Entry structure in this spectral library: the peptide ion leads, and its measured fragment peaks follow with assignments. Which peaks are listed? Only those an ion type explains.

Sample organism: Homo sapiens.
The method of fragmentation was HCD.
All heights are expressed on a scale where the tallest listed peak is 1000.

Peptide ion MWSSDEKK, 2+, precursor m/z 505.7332
84.081(159) (imm(K-NH3))
101.107(12) (imm(K))
102.055(14) (imm(E))
104.053(891) (imm(M))
129.102(322) (y1-H2O)
130.086(78) (y1-NH3)
147.112(149) (y1)
159.091(168) (imm(W))
240.133(68) (int(EK-H2O))
245.076(44) (int(DE))
257.196(17) (y2-H2O)
258.145(21) (int(EK))
275.207(169) (y2)
290.131(1000) (a2)
318.126(278) (b2)
355.163(13) (int(DEK-H2O))
373.171(13) (int(DEK))
386.237(71) (y3-H2O)
404.248(61) (y3)
405.157(17) (b3)
419.140(81) (int(SSDE))
431.699(61) (y7-NH3^2+)
440.213(87) (y7^2+)
519.276(22) (y4)
606.307(86) (y5)
675.328(61) (y6-H2O)
693.339(850) (y6)
879.417(230) (y7)
Confidence: firm